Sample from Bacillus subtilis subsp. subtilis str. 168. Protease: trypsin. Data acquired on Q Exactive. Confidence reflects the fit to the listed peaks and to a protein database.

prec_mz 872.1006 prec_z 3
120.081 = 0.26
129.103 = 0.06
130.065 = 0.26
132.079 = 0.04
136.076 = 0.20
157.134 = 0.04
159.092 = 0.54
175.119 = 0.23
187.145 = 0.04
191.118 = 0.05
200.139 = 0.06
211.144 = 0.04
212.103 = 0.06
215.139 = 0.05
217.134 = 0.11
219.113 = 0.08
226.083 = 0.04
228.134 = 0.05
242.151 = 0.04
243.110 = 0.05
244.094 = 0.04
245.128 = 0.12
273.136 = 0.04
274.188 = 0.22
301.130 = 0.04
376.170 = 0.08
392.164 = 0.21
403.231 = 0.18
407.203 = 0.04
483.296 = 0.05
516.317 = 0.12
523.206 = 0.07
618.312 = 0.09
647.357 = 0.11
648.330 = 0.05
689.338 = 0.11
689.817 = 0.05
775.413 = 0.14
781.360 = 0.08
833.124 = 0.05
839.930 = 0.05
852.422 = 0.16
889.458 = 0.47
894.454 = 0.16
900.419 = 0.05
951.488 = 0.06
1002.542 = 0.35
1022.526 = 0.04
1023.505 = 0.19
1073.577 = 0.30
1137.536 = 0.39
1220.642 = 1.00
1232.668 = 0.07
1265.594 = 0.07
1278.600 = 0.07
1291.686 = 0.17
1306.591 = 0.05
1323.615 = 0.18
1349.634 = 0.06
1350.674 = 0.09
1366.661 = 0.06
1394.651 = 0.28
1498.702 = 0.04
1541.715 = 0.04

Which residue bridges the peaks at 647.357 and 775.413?
The gap comes to 128.056. The residue that fits is glutamine (Q), residue mass 128.059.

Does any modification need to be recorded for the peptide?
No, none.

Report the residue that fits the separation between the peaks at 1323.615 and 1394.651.
Subtraction gives 71.036, which matches the residue mass of alanine (A) (71.037).

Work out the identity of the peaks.
175.119 y1+ | 274.188 y2+ | 403.231 y3+ | 516.317 y4+ | 647.357 y5+ | 775.413 y6+ | 889.458 y7+ | 1002.542 y8+ | 1073.577 y9+ | 1220.642 y10+ | 1291.686 y11+ | 407.203 b3+ | 781.360 b6+ | 894.454 b7+ | 1137.536 b9+ | 1323.615 b10+ | 1394.651 b11+ | 1541.715 b12+ | 852.422 y14-NH3++ | 1306.591 b10-NH3+ | 1366.661 a11+ | 191.118 int. AF-CO | 200.139 int. LN-CO | 212.103 int. PN | 219.113 int. AF | 226.083 int. EN-H2O | 228.134 int. LN | 243.110 int. NQ | 244.094 int. EN | 273.136 int. NW-CO | 301.130 int. NW | 120.081 immonium F | 136.076 immonium Y | 159.092 immonium W

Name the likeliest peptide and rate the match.
  YSRPNYIENWAFALNQMIEVR | confident, 99%

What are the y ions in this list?
y1, y2, y3, y4, y5, y6, y7, y8, y9, y10 and y11.

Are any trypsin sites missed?
No missed cleavages.

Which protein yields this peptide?
Poly(glycerol-phosphate) alpha-glucosyltransferase (tagE, P13484), residues 506 to 526.

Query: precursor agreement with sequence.
Error +0.1 ppm vs. calculated m/z 872.1006.